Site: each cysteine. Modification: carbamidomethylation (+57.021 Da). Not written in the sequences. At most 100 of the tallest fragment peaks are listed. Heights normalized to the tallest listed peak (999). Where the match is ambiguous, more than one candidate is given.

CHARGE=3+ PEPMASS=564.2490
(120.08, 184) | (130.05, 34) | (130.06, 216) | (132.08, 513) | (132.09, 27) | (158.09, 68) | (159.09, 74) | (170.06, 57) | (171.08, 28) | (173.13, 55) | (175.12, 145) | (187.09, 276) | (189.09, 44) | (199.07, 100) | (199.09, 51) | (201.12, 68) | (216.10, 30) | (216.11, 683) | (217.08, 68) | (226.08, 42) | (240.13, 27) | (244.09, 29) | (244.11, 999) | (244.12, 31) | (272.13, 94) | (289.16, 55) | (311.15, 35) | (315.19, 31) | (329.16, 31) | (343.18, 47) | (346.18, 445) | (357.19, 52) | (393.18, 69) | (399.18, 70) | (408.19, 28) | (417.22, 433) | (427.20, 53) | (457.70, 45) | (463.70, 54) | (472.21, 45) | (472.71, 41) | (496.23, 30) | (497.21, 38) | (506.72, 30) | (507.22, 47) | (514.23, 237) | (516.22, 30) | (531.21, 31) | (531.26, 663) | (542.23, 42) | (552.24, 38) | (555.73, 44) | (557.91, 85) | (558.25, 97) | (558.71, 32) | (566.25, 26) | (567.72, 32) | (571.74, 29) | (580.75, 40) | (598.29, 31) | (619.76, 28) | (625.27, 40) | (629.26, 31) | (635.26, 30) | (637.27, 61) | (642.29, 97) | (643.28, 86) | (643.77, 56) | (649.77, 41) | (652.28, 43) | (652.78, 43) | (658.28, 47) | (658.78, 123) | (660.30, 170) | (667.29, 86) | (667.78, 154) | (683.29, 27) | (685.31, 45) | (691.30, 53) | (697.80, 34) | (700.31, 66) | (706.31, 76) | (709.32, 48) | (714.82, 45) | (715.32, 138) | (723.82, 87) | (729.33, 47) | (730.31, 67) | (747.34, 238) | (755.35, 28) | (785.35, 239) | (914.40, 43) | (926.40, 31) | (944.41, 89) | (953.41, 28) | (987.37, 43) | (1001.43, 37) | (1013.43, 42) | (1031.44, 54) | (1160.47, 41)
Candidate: GWLSLFSESENAGNR with an aluminium ion in place of three protons (+23.958 Da) (unlocalised)
Posterior probability: 90%
Protein match: Ammonia monooxygenase subunit B (amoB, A0A060HVN7); Protein's organism: Nitrososphaera viennensis; Precursor neutral mass: 1689.725 Da
Annotated peaks:
  244.11 b2
  216.11 a2
  531.26 y5
  346.18 y3
  417.22 y4
  747.34 y7
  514.23 y5-NH3
  120.08 imm(F)
  660.30 y6
  667.78 y12^2+
  175.12 y1
  715.32 y13-H2O^2+
  658.78 y12-H2O^2+
  199.07 internal SE-H2O
  558.25 parent-H2O^3+
  642.29 y6-H2O
  272.13 y2-NH3
  944.41 b8
  643.28 y6-NH3
  159.09 imm(W)
  201.12 internal LS
  158.09 y1-NH3
  217.08 internal SE
  730.31 y7-NH3
  289.16 y2
  173.13 internal LS-CO
  1031.44 b9
  357.19 b3
  729.33 y7-H2O
  189.09 internal SE-CO
  987.37 y9
  226.08 internal EN-H2O
  1013.43 b9-H2O
  1160.47 b10
  567.72 y10^2+
  558.71 y10-H2O^2+
  329.16 y3-NH3
  926.40 b8-H2O
  216.10 internal EN-CO
  244.09 internal EN

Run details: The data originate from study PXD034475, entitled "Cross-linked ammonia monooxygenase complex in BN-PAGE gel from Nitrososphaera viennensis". The sample is from Nitrososphaera viennensis EN76. Sample conditions: strain: EN76; material: membrane protein complex (ammonia monooxygenase band); treatment: DSSO cross-linking; medium: freshwater medium with ammonium chloride and pyruvate, continuous culture; extract: DDM membrane extract, BN-PAGE band 7. Protein cleavage by trypsin. Instrument and fragmentation method: Q Exactive HF, HCD.